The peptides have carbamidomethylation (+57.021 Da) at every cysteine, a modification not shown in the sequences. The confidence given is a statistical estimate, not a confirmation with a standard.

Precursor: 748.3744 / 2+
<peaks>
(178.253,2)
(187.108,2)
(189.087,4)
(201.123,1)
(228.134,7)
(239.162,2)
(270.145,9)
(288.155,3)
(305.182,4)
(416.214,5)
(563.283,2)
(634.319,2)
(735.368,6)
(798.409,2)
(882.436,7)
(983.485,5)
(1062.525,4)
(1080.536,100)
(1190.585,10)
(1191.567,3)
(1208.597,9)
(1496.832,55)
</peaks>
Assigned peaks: 563.28 is y4; 634.32 is y5 +A; 735.37 is y6 +T; 882.44 is y7 +F; 983.49 is y8 +T; 1080.54 is y9 +P; 1208.60 is y10 +Q; 189.09 is b2 +TS; 288.16 is b3 +V; 416.21 is b4 +Q; 1062.53 is y9-H2O; 1190.59 is y10-H2O; 1191.57 is y10-NH3; 270.15 is b3-H2O; 187.11 is internal SV; 228.13 is internal VQ
Top candidate: TSVQPTFTASQYR(+10), very strong, 99%
Modifications: a heavy SILAC label on R13
Monoisotopic mass: 1494.7342 Da
Explained intensity: 73%
Bond coverage: 8 of 12
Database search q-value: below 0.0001
Measured neutral mass: 1494.734 Da
Order not fixed by the main ion series: T1-S2, S10-R13

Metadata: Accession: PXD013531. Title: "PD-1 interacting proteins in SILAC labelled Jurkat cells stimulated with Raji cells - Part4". Derived from Homo sapiens. Sample details: strain: Jurkat T cells with heavy-labelled Raji B cells; material: PD-1-OST affinity-purified complexes from cell lysate; extract: Strep-Tactin affinity purification. enzyme=trypsin. The data come from Orbitrap Fusion Lumos. Note that fragments of known charge are reported as if singly charged.